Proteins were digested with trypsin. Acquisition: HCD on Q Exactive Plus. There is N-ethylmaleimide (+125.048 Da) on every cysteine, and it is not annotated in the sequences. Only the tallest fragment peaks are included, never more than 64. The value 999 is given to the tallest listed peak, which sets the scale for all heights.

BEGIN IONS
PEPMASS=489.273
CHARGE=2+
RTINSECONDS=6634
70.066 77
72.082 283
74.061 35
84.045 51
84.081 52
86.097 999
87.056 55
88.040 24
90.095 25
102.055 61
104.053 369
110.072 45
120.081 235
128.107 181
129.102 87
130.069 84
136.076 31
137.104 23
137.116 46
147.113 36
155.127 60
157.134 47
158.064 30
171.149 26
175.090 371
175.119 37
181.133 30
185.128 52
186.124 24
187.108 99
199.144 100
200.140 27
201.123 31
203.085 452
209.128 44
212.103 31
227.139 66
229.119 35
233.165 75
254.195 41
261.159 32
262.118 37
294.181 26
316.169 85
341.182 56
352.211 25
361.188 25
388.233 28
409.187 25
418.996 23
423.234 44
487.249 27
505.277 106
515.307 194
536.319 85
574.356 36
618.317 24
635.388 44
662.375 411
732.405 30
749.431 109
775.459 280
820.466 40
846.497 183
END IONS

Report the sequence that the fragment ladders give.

Precursor (2+) at m/z 489.273: neutral mass 976.531 Da.

With water plus a proton (19.018) as the starting point, the y ladder from the C-terminus reads:
y1 155.127: +136.109 = K(+8.01)
y2 254.195: +99.068 = V
y(n) 515.307: +261.112 = maybe F + N; order not shown
y(n) 662.375: +147.068 = F
y(n) 775.459: +113.084 = L/I
y(n) 846.497: +71.038 = A
Subtracting the last y ion from MH+: 131.04 = M

With a proton (1.007) as the starting point, the b ladder from the N-terminus reads:
b2 203.085: +202.078 = maybe A + M, or D + S, or T + T; order not shown
b3 316.169: +113.084 = L/I

Together the steps give MALF(261.112 Da)VK[Label:13C(6)15N(2)], with each open stretch written as its mass. Leu and Ile weigh the same, so both are written L.

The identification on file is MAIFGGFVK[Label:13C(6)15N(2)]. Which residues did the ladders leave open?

261.112 = GGF (calculated 261.111)
Peptide mass: 976.530 Da (calculated).

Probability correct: 99%
Interpreted peaks: 72.082 -> imm(V), 86.097 -> imm(L/I), 104.053 -> imm(M), 120.081 -> imm(F), 137.116 -> y1-H2O, 155.127 -> y1, 157.134 -> internal AI-CO, 175.090 -> a2, 185.128 -> internal AI, 203.085 -> b2, 233.165 -> internal IF-CO, 254.195 -> y2, 261.159 -> internal IF, 262.118 -> internal FGG, 316.169 -> b3, 361.188 -> internal GGFV, 388.233 -> y7++, 409.187 -> internal FGGF, 515.307 -> y5, 662.375 -> y6, 775.459 -> y7, 846.497 -> y8